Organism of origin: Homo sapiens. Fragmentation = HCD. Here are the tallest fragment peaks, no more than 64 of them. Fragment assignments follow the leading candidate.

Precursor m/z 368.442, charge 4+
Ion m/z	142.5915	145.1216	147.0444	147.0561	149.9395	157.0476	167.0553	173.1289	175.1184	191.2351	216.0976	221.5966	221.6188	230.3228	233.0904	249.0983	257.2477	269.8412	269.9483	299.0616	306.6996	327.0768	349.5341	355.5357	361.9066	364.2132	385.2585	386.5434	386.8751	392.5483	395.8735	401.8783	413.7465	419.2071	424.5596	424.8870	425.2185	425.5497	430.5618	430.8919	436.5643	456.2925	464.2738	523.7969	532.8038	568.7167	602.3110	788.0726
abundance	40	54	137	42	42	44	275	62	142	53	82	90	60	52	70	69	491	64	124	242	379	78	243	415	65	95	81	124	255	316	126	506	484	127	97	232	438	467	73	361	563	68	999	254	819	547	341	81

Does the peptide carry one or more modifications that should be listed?
No, none.

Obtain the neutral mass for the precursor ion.
Neutral mass: 1469.739 Da; formula: (m/z − 1.00728) × 4.

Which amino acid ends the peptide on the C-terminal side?
Residue: arginine (R).

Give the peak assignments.
175.1184 y1; 306.6996 y5^2; 355.5357 y9^3; 364.2132 y6^2; 385.2585 y3; 413.7465 y7^2; 436.5643 y11^3; 456.2925 y4; 464.2738 y8^2; 523.7969 y9-18^2; 532.8038 y9^2

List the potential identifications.
YNEHTVDRAPLR
Posterior probability: 99%
Other contenders: none found